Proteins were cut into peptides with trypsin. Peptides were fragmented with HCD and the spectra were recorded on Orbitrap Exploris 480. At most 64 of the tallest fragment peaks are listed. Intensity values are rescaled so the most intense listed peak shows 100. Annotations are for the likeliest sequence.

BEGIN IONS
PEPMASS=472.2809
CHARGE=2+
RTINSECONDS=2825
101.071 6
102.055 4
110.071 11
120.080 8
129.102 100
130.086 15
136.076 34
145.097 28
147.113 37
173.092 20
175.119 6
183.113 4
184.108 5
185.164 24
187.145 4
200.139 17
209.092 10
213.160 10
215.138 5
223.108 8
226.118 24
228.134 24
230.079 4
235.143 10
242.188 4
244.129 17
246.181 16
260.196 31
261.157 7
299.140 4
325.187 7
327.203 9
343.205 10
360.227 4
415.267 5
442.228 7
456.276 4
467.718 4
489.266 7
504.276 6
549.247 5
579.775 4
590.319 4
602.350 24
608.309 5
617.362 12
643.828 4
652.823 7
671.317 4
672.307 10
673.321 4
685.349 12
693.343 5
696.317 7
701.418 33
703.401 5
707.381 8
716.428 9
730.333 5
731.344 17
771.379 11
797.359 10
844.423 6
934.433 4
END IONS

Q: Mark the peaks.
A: 147.113 y1 +K | 261.157 y2 +N | 489.266 y4 +VE | 617.362 y5 +K | 716.428 y6 +V | 228.134 b2 +NI | 327.203 b3 +V | 129.102 y1-H2O | 130.086 y1-NH3 | 244.129 y2-NH3 | 200.139 a2 | 102.055 immonium E

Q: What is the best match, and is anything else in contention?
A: NIVKVENK
Estimated probability: 90%

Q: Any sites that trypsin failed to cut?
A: It contains 1, located after K4.